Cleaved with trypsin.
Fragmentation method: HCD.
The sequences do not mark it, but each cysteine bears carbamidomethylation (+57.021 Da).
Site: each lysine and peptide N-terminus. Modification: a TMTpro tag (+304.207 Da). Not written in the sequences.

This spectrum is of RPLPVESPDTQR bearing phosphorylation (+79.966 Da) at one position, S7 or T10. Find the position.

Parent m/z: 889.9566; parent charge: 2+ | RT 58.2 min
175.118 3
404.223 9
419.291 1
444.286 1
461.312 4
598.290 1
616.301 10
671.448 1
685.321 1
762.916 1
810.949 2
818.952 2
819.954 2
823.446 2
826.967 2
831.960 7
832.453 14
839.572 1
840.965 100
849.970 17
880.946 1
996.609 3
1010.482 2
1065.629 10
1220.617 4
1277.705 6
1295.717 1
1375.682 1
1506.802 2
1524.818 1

Ion(s) y3 at 404.223, y5 at 616.301 and b9 at 1375.682: match for S7, no match for T10. The modification sits at S7, so the peptide is RPLPVES(ph)PDTQR.

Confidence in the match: 0.99
Annotation:
175.118: y1
404.223: y3
461.312: b1
598.290: y5-H2O
616.301: y5
671.448: b3
685.321: y6-H3PO4
840.965: parent-H3PO4 2+
880.946: parent-H2O 2+
996.609: b6
1010.482: y9-H3PO4
1065.629: b7-H3PO4
1220.617: y11-H3PO4
1277.705: b9-H3PO4
1375.682: b9
1506.802: b11-H3PO4